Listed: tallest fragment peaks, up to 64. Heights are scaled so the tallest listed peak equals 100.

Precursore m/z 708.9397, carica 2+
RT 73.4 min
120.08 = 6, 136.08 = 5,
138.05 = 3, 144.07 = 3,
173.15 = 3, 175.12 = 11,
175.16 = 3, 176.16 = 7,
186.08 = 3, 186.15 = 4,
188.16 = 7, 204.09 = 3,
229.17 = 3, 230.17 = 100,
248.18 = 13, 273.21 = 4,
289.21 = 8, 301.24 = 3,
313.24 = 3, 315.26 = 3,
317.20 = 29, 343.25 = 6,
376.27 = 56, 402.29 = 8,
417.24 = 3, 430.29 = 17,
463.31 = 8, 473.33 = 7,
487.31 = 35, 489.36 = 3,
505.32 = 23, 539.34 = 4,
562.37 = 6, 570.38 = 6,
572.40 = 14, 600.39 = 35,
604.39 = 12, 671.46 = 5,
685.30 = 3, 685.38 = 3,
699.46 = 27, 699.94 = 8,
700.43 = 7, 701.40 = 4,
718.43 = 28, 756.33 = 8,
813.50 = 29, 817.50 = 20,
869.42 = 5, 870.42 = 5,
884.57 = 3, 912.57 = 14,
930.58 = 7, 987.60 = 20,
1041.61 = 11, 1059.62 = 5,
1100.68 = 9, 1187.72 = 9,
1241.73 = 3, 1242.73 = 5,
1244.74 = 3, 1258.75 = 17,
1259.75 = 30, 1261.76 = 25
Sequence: [TMT6plex]-SLGLVNVEK[TMT6plex]
ID confidence: highly likely
Molecular formula: C58[13C]8H115N13[15N]2O18 | Mass error: -7.4 ppm | Share of listed intensity explained: 68% | Bond coverage: 8 of 8 | Observed mass: 1415.865 Da | Order not shown by the fragments: none
Fragment matches: 230.17 cleaved tag; 289.21 a1; 317.20 b1; 376.27 y1; 402.29 a2; 430.29 b2; 487.31 b3; 505.32 y2; 572.40 a4; 600.39 b4; 604.39 y3; 671.46 a5; 699.46 b5; 699.94 parent-H2O^2; 700.43 parent-NH3^2; 701.40 y4-NH3; 718.43 y4; 813.50 b6; 817.50 y5; 884.57 a7; 912.57 b7; 930.58 y6; 987.60 y7; 1041.61 b8; 1100.68 y8

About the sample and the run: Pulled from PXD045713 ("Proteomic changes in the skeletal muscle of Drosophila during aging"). The biological material was derived from Drosophila melanogaster. Conditions of this sample: run type: fraction series; strain: w1118; material: thorax (skeletal muscle), male; mixed conditions: age 1 week and 8 weeks; fraction: 2. The proteins were cleaved with trypsin. Tandem mass spectra were obtained on Orbitrap Fusion by means of HCD fragmentation.